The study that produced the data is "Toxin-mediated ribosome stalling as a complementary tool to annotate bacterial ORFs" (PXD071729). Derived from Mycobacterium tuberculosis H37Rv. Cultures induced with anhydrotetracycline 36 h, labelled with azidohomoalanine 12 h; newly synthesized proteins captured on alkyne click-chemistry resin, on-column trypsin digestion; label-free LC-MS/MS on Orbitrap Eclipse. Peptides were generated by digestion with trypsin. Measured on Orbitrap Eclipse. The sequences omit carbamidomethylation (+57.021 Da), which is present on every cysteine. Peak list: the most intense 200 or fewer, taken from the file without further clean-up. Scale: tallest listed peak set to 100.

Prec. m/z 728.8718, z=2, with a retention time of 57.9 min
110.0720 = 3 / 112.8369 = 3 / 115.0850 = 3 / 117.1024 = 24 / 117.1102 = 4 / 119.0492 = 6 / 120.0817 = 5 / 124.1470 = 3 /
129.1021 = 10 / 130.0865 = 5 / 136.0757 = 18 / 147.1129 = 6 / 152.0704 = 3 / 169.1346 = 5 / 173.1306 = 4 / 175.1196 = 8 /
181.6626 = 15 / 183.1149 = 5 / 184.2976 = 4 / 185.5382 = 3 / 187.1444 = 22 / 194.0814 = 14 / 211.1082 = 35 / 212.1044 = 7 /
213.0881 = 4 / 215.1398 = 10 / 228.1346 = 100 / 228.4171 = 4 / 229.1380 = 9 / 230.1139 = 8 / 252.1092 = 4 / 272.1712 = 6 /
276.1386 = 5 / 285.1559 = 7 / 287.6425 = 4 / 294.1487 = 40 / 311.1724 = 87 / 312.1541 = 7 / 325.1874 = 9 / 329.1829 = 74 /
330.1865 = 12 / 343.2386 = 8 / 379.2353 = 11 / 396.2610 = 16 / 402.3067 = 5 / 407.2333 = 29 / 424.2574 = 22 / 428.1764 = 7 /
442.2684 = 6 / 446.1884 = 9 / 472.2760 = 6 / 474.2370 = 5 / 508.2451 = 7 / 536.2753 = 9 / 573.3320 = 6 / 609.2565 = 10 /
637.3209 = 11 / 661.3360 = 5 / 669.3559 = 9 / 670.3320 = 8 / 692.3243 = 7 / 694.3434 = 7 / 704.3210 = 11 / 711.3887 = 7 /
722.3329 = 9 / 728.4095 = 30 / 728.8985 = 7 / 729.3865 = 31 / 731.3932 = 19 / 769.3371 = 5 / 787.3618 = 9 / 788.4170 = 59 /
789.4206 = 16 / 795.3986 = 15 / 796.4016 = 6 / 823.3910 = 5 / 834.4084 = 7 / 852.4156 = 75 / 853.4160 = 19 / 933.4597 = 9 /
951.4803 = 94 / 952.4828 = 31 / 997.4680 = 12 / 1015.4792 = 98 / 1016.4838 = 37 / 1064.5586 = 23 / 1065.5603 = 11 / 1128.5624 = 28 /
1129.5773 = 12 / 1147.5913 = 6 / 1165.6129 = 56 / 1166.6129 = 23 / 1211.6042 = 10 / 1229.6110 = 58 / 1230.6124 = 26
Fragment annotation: 129.1021 [y1-H2O], 130.0865 [y1-NH3], 136.0757 [immonium Y], 147.1129 [y1], 187.1444 [internal TI-CO], 211.1082 [b2-NH3], 212.1044 [internal QT-H2O], 215.1398 [internal TI], 228.1346 [b2], 229.1380 [b2 13C], 230.1139 [internal QT], 276.1386 [y2-H2O], 294.1487 [y2], 311.1724 [b3-H2O], 312.1541 [b3-NH3], 329.1829 [b3], 330.1865 [b3 13C], 407.2333 [y3], 424.2574 [b4-H2O], 442.2684 [b4], 472.2760 [y4-CH4SO], 508.2451 [y9 2+], 536.2753 [y4], 637.3209 [y5], 670.3320 [y12-H2O 2+], 731.3932 [y7-CH4SO], 788.4170 [y8-CH4SO], 789.4206 [y8-CH4SO 13C], 795.3986 [y7], 796.4016 [y7 13C], 834.4084 [y8-H2O], 852.4156 [y8], 853.4160 [y8 13C], 951.4803 [y9-CH4SO], 952.4828 [y9-CH4SO 13C], 997.4680 [y9-H2O], 1015.4792 [y9], 1016.4838 [y9 13C], 1064.5586 [y10-CH4SO], 1065.5603 [y10-CH4SO 13C], 1128.5624 [y10], 1165.6129 [y11-CH4SO], 1166.6129 [y11-CH4SO 13C], 1211.6042 [y11-H2O], 1229.6110 [y11], 1230.6124 [y11 13C]
Rank 1: VQTIYGGTTEIM(ox)K - 0.99
Mods: oxidation on M12
Mass error: +0.8 ppm
Bond coverage: 10 of 12
From protein: Probable acyl-CoA dehydrogenase FadE20 (fadE20, O33229)
Stretches of unproven order: V1-Q2, G7-T8